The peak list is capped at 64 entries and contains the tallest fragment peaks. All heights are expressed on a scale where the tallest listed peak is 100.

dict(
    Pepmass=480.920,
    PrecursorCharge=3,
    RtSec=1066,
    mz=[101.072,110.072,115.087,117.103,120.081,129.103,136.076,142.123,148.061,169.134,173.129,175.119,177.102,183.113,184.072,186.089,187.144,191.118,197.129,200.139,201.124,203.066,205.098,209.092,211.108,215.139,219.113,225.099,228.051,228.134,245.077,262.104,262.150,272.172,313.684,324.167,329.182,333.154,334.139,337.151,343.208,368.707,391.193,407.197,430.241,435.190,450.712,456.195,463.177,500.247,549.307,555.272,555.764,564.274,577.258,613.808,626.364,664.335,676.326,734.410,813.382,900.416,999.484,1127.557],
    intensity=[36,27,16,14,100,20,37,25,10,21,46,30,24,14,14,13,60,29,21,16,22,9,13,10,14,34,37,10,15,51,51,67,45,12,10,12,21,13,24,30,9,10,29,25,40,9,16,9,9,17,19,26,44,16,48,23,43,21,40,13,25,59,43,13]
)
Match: ITVQVSHVADESR - confident
Modified residues: none; Bond coverage: 11 of 12; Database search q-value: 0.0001; From protein: Lipoprotein (MXAN_2270, Q1DA32); Taxon: Myxococcus xanthus
Matched peaks:
ion	m/z
y1	175.119
y2	262.150
y3	391.193
y5	577.258
y6	676.326
y7	813.382
y7²⁺	407.197
y8	900.416
y8²⁺	450.712
y9	999.484
y9²⁺	500.247
y10²⁺	564.274
y11²⁺	613.808
y12²⁺	664.335
b2	215.139
y10-H2O²⁺	555.272
y10-NH3²⁺	555.764
b2-H2O	197.129
a2	187.144
internal-VSH	324.167
internal-TVQ	329.182
imm. Q	101.072
imm. H	110.072

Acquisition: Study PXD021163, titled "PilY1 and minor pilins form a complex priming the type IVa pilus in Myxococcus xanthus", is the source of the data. The biological material was derived from Myxococcus xanthus DK 1622. Recorded for this sample: strain: DK1622 derivative. Enzyme used for proteolysis: trypsin. The instrument used was Q Exactive.